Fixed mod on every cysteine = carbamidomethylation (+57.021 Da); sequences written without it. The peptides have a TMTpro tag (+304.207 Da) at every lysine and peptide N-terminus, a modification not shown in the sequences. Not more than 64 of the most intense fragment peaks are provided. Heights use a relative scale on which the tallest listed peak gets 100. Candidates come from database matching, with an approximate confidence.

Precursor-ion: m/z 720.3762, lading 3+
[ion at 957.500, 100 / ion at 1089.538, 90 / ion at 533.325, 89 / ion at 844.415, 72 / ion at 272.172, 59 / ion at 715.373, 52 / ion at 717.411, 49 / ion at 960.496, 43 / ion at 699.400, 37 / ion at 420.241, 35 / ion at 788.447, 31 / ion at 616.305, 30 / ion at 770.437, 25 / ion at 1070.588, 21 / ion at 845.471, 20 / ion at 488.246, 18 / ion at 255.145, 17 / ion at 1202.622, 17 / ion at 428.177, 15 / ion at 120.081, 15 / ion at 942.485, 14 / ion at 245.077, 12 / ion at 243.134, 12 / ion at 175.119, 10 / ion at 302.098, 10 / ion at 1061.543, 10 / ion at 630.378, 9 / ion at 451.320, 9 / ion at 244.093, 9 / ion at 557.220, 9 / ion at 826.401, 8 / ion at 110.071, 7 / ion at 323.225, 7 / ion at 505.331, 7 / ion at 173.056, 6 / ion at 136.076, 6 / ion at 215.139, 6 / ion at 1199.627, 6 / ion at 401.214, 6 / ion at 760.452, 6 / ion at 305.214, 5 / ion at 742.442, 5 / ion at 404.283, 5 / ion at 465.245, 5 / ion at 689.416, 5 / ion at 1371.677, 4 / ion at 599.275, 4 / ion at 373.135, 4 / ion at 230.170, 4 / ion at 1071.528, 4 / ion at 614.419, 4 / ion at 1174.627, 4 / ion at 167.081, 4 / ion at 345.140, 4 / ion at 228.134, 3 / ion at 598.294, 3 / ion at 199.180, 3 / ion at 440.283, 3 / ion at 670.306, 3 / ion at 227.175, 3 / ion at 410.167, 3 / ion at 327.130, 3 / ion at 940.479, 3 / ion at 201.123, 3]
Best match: DLPSAGDEILEVQSEPR
Confidence: secure
Precursor error: -0.5 ppm
Explained intensity: 93%
Bond coverage: 16 of 16
From protein: Translation initiation factor IF-2, mitochondrial (Mtif2, A0ABZ3NN93)
Protein's organism: Rattus norvegicus
Residues whose order the peaks leave open: none
Peak assignments:
[ion at 957.500, 100 "y8" / ion at 1089.538, 90 "b8" / ion at 533.325, 89 "b2" / ion at 844.415, 72 "y7" / ion at 272.172, 59 "y2" / ion at 715.373, 52 "y6" / ion at 717.411, 49 "b4" / ion at 960.496, 43 "b7" / ion at 699.400, 37 "b4-H2O" / ion at 420.241, 35 "b1" / ion at 788.447, 31 "b5" / ion at 616.305, 30 "y5" / ion at 770.437, 25 "b5-H2O" / ion at 1070.588, 21 "y9" / ion at 845.471, 20 "b6" / ion at 488.246, 18 "y4" / ion at 255.145, 17 "y2-NH3" / ion at 1202.622, 17 "b9" / ion at 428.177, 15 "PSAGD internal" / ion at 120.081, 15 "unassigned" / ion at 942.485, 14 "b7-H2O" / ion at 245.077, 12 "DE internal" / ion at 243.134, 12 "EI internal" / ion at 175.119, 10 "y1" / ion at 302.098, 10 "GDE internal" / ion at 1061.543, 10 "a8" / ion at 630.378, 9 "b3" / ion at 451.320, 9 "unassigned" / ion at 244.093, 9 "AGD internal" / ion at 557.220, 9 "PSAGDE internal" / ion at 826.401, 8 "y7-H2O" / ion at 110.071, 7 "unassigned" / ion at 323.225, 7 "unassigned" / ion at 505.331, 7 "a2" / ion at 173.056, 6 "GD internal" / ion at 136.076, 6 "unassigned" / ion at 215.139, 6 "EI-CO internal" / ion at 1199.627, 6 "y10" / ion at 401.214, 6 "y3" / ion at 760.452, 6 "a5" / ion at 305.214, 5 "intact tag" / ion at 742.442, 5 "unassigned" / ion at 404.283, 5 "unassigned" / ion at 465.245, 5 "unassigned" / ion at 689.416, 5 "a4" / ion at 1371.677, 4 "y12" / ion at 599.275, 4 "y5-NH3" / ion at 373.135, 4 "AGDE internal" / ion at 230.170, 4 "unassigned" / ion at 1071.528, 4 "b8-H2O" / ion at 614.419, 4 "unassigned" / ion at 1174.627, 4 "a9" / ion at 167.081, 4 "unassigned" / ion at 345.140, 4 "QSE internal" / ion at 228.134, 3 "VQ internal" / ion at 598.294, 3 "y5-H2O" / ion at 199.180, 3 "IL-CO internal" / ion at 440.283, 3 "unassigned" / ion at 670.306, 3 "unassigned" / ion at 227.175, 3 "IL internal" / ion at 410.167, 3 "unassigned" / ion at 327.130, 3 "QSE-H2O internal" / ion at 940.479, 3 "y8-NH3" / ion at 201.123, 3 "unassigned"]

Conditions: The sample was obtained from Rattus norvegicus. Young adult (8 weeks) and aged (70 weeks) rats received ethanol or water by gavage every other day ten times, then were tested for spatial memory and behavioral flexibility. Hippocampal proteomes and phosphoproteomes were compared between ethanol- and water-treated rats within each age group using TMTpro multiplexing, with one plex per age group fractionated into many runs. Sample details: material: hippocampus; time: aged (70 weeks old at start); tmt mix: ethanol gavage and water gavage rats; fraction: 8. Proteins were digested with trypsin. Spectra from Q Exactive HF.